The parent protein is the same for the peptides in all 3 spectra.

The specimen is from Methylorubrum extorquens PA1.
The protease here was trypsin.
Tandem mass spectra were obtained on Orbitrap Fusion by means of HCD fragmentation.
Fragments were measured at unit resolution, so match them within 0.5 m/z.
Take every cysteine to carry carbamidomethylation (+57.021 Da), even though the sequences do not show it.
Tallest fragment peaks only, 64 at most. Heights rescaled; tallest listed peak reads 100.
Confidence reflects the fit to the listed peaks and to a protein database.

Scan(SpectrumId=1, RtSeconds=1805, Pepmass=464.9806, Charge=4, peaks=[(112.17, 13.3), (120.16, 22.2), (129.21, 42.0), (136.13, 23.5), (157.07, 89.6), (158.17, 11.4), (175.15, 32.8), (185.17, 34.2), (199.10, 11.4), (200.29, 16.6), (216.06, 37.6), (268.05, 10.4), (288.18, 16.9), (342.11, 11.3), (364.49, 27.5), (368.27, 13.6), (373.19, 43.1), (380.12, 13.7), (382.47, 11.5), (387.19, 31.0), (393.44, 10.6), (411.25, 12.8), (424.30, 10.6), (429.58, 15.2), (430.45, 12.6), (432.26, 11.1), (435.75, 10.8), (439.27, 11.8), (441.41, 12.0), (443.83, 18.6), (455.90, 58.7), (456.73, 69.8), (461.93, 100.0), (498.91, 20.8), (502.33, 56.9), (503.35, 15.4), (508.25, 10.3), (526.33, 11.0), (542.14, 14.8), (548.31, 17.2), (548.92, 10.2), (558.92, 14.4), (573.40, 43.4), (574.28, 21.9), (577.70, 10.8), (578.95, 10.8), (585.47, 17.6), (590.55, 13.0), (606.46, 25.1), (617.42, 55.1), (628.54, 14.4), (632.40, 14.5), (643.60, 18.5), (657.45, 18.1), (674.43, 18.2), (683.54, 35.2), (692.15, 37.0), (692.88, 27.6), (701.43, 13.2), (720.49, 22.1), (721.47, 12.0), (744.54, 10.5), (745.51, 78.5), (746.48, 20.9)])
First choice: SQSGDPNRHGTFADVIR
Estimated confidence: firm, 99%
What each peak is: 120.16 immonium F, 157.07 y1-H2O+, 175.15 y1+, 199.10 b2-NH3+, 216.06 b2+, 288.18 y2+, 387.19 y3+, 461.93 y12+++, 502.33 y4+, 503.35 y4+ isotope, 508.25 y9++, 573.40 y5+, 574.28 y5+ isotope, 643.60 y11++, 692.15 y12++, 720.49 y6+, 721.47 y6+ isotope

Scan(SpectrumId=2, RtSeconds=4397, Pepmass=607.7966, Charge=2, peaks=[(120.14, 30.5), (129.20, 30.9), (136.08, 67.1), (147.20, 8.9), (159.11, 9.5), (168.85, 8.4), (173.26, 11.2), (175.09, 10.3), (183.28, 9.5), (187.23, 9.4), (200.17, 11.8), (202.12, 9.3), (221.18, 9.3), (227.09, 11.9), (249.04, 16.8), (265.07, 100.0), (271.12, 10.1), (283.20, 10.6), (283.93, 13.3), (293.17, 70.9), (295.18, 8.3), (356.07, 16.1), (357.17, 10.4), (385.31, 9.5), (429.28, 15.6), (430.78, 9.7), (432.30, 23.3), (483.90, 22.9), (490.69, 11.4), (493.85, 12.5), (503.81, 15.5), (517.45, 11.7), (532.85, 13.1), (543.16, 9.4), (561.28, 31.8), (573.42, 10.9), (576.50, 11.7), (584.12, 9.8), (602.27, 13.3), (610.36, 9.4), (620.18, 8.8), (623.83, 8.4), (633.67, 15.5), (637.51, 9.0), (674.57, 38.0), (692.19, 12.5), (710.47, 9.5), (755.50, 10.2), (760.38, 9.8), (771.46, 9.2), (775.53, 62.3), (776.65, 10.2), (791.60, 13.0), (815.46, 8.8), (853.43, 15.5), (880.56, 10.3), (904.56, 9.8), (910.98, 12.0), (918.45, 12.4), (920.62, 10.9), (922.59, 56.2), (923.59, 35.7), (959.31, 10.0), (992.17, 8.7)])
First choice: YEFTIEAWR
Estimated confidence: firm, 99%
What each peak is: 120.14 immonium F, 159.11 immonium W, 175.09 y1+, 265.07 a2+, 293.17 b2+, 432.30 y3+, 561.28 y4+, 674.57 y5+, 775.53 y6+, 776.65 y6+ isotope, 904.56 y7-H2O+, 922.59 y7+, 923.59 y7+ isotope

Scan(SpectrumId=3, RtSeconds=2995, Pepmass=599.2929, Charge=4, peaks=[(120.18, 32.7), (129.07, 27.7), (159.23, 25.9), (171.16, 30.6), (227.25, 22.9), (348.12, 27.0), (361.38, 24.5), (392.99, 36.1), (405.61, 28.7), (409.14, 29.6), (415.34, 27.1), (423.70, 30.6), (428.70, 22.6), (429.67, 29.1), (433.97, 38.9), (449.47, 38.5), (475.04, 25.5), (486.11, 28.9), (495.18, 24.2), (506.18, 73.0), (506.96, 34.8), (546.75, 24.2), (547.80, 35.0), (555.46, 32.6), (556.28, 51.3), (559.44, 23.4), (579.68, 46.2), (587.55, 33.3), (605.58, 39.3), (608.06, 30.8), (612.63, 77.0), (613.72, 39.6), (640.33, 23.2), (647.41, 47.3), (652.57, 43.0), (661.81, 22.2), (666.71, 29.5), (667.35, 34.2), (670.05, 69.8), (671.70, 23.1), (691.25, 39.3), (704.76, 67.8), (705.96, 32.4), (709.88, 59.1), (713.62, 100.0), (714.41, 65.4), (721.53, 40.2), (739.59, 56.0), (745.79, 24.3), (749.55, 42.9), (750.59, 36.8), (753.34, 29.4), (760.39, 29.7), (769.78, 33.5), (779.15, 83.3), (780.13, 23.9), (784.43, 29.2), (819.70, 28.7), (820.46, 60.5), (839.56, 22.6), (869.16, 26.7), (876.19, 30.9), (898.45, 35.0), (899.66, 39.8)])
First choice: AAESHGVSVMSDLVINHTADNAR
Estimated confidence: firm, 99%
What each peak is: 612.63 y11++, 647.41 y6+, 652.57 b7+, 670.05 y12++, 713.62 y13++, 739.59 b8+, 779.15 y14++, 784.43 y7+, 819.70 y15-H2O++, 898.45 y8+

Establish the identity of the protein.
Alpha-1,4-glucan:maltose-1-phosphate maltosyltransferase (glgE, A0A1S1P9N9).

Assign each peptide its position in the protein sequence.
AAESHGVSVMSDLVINHTADNAR (108-130), YEFTIEAWR (559-567), SQSGDPNRHGTFADVIR (680-696).

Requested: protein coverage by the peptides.
49 of 1124 residues (4%).